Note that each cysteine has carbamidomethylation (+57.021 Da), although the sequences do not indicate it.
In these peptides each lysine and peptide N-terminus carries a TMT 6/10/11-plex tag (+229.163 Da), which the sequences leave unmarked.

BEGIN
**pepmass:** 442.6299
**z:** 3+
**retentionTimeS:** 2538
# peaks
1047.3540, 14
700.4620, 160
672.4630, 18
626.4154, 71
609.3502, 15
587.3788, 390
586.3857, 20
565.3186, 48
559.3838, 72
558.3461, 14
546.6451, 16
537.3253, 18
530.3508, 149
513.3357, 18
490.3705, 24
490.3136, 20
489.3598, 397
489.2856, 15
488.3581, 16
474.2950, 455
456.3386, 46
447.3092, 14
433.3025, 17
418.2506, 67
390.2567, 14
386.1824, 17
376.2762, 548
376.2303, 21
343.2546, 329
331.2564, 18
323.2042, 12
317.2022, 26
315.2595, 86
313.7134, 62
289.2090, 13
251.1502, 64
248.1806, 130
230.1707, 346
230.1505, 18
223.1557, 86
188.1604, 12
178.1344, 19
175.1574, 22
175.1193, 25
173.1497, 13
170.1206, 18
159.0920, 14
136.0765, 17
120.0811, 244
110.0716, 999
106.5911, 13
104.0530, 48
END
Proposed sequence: LMLLHIK (near certain)
Elemental formula: C57[13C]8H114N12[15N]2O12S
Theoretical neutral mass: 1324.8670 Da
Mass error: +0.6 ppm
Cleavages seen: 6 of 6
Protein: 1-acyl-sn-glycerol-3-phosphate acyltransferase alpha (AGPAT1, Q99943)
Position in protein: 71-77
Organism: Homo sapiens
Precursor neutral mass: 1324.868 Da
Order not fixed by the main ion series: none
Ion assignments: 104.0530 M immonium, 110.0716 H immonium, 223.1557 int. LH-CO, 230.1707 intact tag, 251.1502 int. LH, 313.7134 y3 2+, 315.2595 a1, 343.2546 b1, 376.2762 y1, 474.2950 b2, 489.3598 y2, 559.3838 a3, 587.3788 b3, 626.4154 y3, 700.4620 b4

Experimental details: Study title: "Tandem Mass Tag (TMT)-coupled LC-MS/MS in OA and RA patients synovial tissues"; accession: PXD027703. Sample source (organism): Homo sapiens. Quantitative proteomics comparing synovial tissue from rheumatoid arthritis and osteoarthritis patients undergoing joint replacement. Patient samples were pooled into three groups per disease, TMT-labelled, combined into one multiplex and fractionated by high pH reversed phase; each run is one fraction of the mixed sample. Sample details: run type: fraction series; material: synovial tissue; mixed groups: rheumatoid arthritis pools and osteoarthritis pools; extract: high pH reversed-phase peptide fraction. Peptides were generated by digestion with trypsin. Precursors were fragmented using HCD; instrument: Q Exactive.